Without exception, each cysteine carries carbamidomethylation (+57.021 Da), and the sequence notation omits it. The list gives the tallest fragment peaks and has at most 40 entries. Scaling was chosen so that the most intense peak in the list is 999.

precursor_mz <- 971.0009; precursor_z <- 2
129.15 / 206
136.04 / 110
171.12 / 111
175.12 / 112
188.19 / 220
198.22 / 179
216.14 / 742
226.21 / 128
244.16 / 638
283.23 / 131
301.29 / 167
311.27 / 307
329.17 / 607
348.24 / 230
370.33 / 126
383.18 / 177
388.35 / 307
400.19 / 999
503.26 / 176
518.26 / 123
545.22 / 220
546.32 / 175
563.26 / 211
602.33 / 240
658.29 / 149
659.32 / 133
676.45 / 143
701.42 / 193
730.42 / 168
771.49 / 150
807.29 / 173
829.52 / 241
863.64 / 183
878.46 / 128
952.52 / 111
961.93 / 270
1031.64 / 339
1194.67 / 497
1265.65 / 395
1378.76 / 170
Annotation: 244.16 is y2, 388.35 is y4, 503.26 is y5, 602.33 is y6, 701.42 is y7, 829.52 is y8, 1031.64 is y10, 1194.67 is y11, 1265.65 is y12, 1378.76 is y13, 771.49 is y14++, 863.64 is y16++, 216.14 is b2, 329.17 is b3, 400.19 is b4, 563.26 is b5, 676.45 is b6, 129.15 is y1-H2O, 226.21 is y2-H2O, 370.33 is y4-H2O, 198.22 is b2-H2O, 311.27 is b3-H2O, 383.18 is b4-NH3, 545.22 is b5-H2O, 658.29 is b6-H2O, 730.42 is b7-NH3, 188.19 is a2, 301.29 is a3, 961.93 is precursor-H2O++, 136.04 is immonium Y
Peptide call: NTLAYLAYSDKVVDGSPK
Confidence: 0.99
Modified residues: none | Chemical formula: C87H137N21O29 | Monoisotopic mass: 1939.9891 Da | Precursor error: -1.0 ppm | Intensity explained: 86% | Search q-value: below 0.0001 | Precursor neutral mass: 1939.987 Da

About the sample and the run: Sample conditions: organism: Salmonella enterica serovar Typhimurium; material: cells; medium: M9CA medium with glucose. Cleavage enzyme: trypsin. Instrument | Orbitrap Fusion Lumos. Fragment tolerance: 0.5 m/z.